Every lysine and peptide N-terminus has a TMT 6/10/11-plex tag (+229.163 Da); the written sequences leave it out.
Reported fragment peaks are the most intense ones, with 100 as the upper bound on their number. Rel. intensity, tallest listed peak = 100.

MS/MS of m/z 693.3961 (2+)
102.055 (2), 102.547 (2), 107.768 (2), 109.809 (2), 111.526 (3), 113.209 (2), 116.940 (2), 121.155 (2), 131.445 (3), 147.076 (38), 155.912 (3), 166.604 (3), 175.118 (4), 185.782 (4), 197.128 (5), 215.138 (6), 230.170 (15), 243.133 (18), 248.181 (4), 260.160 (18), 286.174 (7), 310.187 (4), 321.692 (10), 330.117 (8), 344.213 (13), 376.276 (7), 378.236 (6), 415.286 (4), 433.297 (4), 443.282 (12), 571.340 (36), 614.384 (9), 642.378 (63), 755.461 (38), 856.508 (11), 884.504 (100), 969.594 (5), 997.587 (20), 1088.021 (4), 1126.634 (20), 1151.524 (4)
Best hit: NVQALEIELQ
How sure: almost certain
Modifications: only the fixed ones; Mass error: +0.8 ppm; Share of listed intensity explained: 81%; Bond coverage: 9 of 9; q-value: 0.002; Source protein: Keratin, type I cytoskeletal 10 (KRT10, P13645); Species: Homo sapiens
Explained peaks: immonium E 102.055, y1 147.076, whole tag 230.170, y2-NH3 243.133, y2 260.160, b1 344.213, a2 415.286, b2 443.282, b3 571.340, a4 614.384, b4 642.378, b5 755.461, a6 856.508, b6 884.504, a7 969.594, b7 997.587, b8 1126.634

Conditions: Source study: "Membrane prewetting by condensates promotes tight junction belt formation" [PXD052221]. Biological source: Canis lupus familiaris. Time-resolved APEX2 proximity proteomics of ZO-1 in MDCK-II cells after a calcium switch, to follow how tight junction composition changes during belt assembly. Samples are compared with the calcium-depleted state (time zero) using TMT10plex labelling. The sample: strain: MDCK-II. Protease for the digest: trypsin. Data were collected on Orbitrap Fusion Lumos.